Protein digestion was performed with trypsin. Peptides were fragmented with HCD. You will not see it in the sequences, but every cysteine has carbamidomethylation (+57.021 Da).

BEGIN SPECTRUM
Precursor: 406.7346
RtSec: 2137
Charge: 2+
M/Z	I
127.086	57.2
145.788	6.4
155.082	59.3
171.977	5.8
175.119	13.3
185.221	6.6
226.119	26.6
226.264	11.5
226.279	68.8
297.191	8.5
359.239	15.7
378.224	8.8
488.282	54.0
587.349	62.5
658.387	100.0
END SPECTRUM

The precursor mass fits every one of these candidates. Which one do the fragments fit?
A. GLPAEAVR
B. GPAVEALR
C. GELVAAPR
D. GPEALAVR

B: GPAVEALR.

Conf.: near certain
Fragment annotation:
a2 127.09
b2 155.08
y1 175.12
b3 226.12
y3 359.24
y7(2+) 378.22
y4 488.28
y5 587.35
y6 658.39